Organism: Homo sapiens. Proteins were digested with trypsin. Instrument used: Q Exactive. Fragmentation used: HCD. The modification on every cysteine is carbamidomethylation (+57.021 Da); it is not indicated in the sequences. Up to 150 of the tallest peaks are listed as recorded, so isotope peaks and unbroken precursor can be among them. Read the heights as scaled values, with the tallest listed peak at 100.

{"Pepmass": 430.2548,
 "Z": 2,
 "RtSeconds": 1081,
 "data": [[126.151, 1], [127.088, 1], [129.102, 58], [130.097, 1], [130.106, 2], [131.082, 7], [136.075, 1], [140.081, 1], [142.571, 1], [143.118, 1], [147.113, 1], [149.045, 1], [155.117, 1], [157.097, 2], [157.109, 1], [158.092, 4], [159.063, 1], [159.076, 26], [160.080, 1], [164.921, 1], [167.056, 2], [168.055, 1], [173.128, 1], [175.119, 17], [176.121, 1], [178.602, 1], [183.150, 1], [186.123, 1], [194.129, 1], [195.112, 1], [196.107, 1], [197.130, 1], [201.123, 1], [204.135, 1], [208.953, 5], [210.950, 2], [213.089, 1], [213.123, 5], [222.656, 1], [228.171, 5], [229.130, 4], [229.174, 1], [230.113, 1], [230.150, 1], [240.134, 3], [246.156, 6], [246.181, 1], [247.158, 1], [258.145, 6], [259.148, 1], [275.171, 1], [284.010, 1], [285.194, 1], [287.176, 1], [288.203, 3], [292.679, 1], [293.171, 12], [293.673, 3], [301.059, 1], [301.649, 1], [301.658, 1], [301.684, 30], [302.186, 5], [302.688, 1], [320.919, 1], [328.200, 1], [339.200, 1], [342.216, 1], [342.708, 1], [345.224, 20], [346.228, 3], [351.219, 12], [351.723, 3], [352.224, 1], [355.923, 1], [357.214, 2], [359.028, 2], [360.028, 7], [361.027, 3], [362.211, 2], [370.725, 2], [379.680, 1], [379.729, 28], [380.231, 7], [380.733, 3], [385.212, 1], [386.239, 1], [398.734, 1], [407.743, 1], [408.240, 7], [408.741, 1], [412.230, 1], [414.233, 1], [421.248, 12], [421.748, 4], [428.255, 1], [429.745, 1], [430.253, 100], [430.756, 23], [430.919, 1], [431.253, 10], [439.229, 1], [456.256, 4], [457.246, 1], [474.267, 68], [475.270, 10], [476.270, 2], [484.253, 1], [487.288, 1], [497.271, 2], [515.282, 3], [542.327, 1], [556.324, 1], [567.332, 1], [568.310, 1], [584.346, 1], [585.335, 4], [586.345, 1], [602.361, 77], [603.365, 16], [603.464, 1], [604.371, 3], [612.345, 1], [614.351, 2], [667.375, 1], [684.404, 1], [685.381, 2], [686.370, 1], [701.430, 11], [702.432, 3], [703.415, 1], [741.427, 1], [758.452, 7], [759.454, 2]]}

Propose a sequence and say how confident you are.
TGVKEVAR [99%]

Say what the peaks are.
parent^2 at 430.253, y5 at 602.361, y4 at 474.267, internal GV-28 at 129.102, y5^2 at 301.684, y7^2 at 379.729, b2 at 159.076, parent^2+i at 430.756, y3 at 345.224, y1 at 175.119, y5+i at 603.365, y6^2 at 351.219, parent-18^2 at 421.248, y5-17^2 at 293.171, y6 at 701.430, y4+i at 475.270, y7 at 758.452, a2 at 131.082, y7^2+i at 380.231, y2 at 246.156, b3 at 258.145, y5^2+i at 302.186, internal VK at 228.171, y5-17 at 585.335, y2-17 at 229.130, y1-17 at 158.092, y4-18 at 456.256, parent-18^2+i at 421.748, b5 at 515.282, b3-18 at 240.134, y5+2i at 604.371, y6^2+i at 351.723, y5-17^2+i at 293.673, y3+i at 346.228, y6+i at 702.432, y7^2+2i at 380.733, internal GV-28+i at 130.106, b6 at 614.351, y7+i at 759.454, internal GV at 157.097, y4+2i at 476.270, internal VKE at 357.214, y7-18^2 at 370.725, b5-18 at 497.271, y5-18 at 584.346, y1+i at 176.121, y7-17 at 741.427, b2+i at 160.080, y1-18 at 157.109, y5^2+2i at 302.688, a3 at 230.150, b4 at 386.239, internal GVK at 285.194, b3+i at 259.148, y3-17 at 328.200, y6-17^2 at 342.708, y6-17 at 684.404, b7-18 at 667.375, y5-18^2 at 292.679, a5 at 487.288, y6-18^2 at 342.216, y6^2+2i at 352.224, internal VK+i at 229.174, internal VKE-18 at 339.200, internal GVKE at 414.233, y2+i at 247.158

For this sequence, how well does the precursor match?
Calculated m/z: 430.2534; error: +3.2 ppm.

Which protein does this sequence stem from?
Lengsin (LGSN, Q5TDP6), residues 287 to 294.